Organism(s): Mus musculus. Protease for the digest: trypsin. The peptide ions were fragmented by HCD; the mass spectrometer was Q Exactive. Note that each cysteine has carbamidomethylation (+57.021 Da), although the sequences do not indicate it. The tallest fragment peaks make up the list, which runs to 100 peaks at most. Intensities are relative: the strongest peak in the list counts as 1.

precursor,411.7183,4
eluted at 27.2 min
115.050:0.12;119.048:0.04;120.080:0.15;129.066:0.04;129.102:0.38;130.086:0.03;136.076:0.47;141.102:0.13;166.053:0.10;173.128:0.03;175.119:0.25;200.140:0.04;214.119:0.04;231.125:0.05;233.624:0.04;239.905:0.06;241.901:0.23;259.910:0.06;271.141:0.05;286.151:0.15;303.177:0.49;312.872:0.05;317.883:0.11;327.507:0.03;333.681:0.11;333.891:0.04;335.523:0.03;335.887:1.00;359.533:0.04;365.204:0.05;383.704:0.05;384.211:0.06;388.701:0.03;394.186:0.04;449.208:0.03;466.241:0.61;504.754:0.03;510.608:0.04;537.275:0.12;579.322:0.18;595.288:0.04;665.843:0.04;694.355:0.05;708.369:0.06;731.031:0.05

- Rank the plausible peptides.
  1. AKHEEVK(gg)ELYQR (very likely)

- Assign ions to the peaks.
  175.119 = y(1), 303.177 = y(2), 579.322 = y(4), 708.369 = y(5), 200.140 = b(2), 466.241 = b(4), 233.624 = b(4)^2+, 595.288 = b(5), 694.355 = b(6), 286.151 = y(2)-NH3, 136.076 = imm. Y